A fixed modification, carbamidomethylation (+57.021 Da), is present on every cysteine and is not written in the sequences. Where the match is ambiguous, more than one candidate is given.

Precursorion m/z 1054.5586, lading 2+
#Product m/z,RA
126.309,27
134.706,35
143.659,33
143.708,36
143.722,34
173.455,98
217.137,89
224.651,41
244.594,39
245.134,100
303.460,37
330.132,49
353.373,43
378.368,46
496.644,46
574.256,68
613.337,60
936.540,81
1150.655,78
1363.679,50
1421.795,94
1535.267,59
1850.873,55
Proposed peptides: {"MLVDDIGDVTITNDGATILK[+4.0251]": "probable"}
Monoisotopic mass: 2107.1020 Da
Mass error: +0.3 ppm
Matched intensity: 43%
Backbone bonds with an ion: 5 of 19
Source protein: T-complex protein 1 subunit alpha (TCP1, P17987)
Neutral mass: 2107.103 Da
Fragment matches: 217.137 a2 | 245.134 b2 | 330.132 int. VDD | 574.256 b5 | 936.540 y9 | 1150.655 y11 | 1421.795 y14

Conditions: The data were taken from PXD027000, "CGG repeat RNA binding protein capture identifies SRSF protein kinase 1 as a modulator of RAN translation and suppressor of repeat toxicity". Organism: Homo sapiens. The sample was digested using trypsin. Acquired on Orbitrap Fusion with HCD.